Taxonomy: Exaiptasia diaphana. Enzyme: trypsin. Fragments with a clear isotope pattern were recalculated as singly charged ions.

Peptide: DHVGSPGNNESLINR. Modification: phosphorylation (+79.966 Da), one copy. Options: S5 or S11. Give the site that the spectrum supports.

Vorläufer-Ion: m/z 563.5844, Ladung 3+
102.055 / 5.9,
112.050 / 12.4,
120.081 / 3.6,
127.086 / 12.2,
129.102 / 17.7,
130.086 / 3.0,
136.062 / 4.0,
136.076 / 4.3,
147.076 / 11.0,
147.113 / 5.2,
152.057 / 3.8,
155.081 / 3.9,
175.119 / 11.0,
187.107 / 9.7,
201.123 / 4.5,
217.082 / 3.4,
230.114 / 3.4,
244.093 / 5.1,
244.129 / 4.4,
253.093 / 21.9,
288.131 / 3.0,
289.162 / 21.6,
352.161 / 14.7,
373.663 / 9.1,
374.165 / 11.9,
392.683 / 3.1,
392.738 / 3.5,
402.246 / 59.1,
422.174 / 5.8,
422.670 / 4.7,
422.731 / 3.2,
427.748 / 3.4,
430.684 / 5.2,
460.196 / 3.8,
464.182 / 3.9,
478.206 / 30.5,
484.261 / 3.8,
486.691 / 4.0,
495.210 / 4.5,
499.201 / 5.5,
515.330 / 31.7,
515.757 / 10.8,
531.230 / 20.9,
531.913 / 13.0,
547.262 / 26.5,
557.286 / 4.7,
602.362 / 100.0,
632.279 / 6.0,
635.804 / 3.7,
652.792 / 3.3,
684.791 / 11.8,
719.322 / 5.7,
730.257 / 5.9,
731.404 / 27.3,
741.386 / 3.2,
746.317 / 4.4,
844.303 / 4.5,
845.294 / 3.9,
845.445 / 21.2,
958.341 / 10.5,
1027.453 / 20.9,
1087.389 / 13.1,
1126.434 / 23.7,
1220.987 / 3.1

So it is S5: DHVGS(+79.97)PGNNESLINR. The fragment evidence, y5 at 602.362, y6 at 731.404 and y7 at 845.445, agrees with S5 but not with S11.

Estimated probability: 0.99
Fragment matches:
mz,ion
602.36,y5
402.25,y3
515.33,y4
478.21,b5-98
731.40,y6
253.09,b2
289.16,y2
845.45,y7
352.16,b3
1087.39,b10
127.09,internal PG-28
175.12,y1
958.34,b9
373.66,b8-98^2
632.28,b7-98
102.06,E immonium
730.26,b7
430.68,b9-98^2
244.09,internal NE
557.29,y10^2
495.21,b10-98^2
201.12,internal SL
844.30,b8
746.32,b8-98
155.08,internal PG
217.08,internal ES
288.13,b6-98^2